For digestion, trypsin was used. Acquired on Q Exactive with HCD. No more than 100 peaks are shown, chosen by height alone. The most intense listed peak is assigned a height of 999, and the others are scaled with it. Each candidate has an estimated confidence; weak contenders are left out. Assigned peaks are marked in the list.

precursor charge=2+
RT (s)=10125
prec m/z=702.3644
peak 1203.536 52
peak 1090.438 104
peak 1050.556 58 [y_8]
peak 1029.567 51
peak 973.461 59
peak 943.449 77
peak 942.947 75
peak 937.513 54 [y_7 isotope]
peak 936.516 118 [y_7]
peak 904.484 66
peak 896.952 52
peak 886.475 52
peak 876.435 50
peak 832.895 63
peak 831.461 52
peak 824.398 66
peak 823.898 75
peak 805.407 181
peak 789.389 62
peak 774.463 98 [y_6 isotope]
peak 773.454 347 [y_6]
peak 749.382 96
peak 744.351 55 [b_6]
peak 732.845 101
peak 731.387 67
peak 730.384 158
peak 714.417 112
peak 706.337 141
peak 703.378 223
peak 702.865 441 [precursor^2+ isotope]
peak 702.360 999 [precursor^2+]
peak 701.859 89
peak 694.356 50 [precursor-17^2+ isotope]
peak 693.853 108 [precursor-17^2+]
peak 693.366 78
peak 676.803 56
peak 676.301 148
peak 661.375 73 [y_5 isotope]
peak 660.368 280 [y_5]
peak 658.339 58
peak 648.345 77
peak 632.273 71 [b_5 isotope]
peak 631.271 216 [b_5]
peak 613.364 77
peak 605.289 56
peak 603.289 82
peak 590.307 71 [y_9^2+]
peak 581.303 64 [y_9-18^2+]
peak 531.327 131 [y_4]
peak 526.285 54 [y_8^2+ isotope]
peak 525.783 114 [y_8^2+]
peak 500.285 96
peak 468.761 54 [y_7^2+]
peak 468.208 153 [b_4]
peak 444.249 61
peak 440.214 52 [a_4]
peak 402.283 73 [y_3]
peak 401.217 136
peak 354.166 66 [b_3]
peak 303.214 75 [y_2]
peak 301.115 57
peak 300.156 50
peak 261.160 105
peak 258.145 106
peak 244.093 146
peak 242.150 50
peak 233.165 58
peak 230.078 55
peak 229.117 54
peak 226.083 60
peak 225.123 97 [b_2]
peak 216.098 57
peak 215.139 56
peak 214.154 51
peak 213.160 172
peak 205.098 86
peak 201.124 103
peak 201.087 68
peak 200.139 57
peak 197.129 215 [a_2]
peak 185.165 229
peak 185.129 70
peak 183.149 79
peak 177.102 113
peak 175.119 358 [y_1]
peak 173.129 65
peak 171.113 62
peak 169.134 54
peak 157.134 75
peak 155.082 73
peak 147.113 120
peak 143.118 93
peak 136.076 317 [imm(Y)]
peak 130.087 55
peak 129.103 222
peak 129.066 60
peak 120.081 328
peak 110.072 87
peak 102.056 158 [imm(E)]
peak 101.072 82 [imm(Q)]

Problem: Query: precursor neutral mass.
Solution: 1402.714 Da, from (m/z − 1.00728) × 2.

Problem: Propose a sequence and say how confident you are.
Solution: (pyro)-QIENYLEEVKR
Match probability: 99%

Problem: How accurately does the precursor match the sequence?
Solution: The calculated value is m/z 702.3619, and the resulting error is +3.6 ppm.

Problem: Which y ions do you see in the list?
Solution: y1, y2, y3, y4, y5, y6, y7, y8 and y9.

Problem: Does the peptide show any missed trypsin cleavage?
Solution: The peptide has 1, after K10.